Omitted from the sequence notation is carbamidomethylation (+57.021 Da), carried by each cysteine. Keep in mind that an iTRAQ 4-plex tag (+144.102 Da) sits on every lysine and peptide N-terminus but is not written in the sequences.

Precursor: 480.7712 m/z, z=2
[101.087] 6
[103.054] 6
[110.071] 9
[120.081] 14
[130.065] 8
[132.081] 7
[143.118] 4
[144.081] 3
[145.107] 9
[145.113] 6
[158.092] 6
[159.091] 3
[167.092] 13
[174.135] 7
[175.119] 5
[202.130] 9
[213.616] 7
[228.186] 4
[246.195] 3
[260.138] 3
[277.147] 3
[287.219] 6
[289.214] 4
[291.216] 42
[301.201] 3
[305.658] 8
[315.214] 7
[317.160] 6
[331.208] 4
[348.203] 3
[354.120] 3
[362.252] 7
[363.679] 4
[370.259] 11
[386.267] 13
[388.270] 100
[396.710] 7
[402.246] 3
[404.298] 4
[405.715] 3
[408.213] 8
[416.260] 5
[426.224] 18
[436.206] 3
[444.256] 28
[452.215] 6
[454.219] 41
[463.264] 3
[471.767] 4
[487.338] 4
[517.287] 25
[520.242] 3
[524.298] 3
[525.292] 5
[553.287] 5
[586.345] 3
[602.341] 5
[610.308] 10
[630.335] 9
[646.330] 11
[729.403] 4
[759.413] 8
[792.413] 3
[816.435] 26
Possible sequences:
- GLEWVGR [0.99]
PTMs: only the fixed ones
Mass error: -3.3 ppm
Matched intensity: 25%
Bonds covered: 6 of 6
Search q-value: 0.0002
Observed mass: 959.528 Da
Peaks accounted for: 145.11 is cleaved tag, 158.09 is y1-NH3, 159.09 is imm(W), 174.14 is a1, 175.12 is y1, 202.13 is b1, 287.22 is a2, 315.21 is b2, 331.21 is y3, 416.26 is a3, 444.26 is b3, 471.77 is precursor-H2O^2+, 517.29 is y4, 602.34 is a4, 630.34 is b4, 646.33 is y5, 729.40 is b5, 759.41 is y6

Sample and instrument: The analysed material came from Homo sapiens. Sample conditions: material: brain vessel tissue; groups in itraq mix: control and three intracranial aneurysm subgroups (pooled). Enzyme used for proteolysis: trypsin. Acquisition details: instrument LTQ Orbitrap, fragmentation HCD.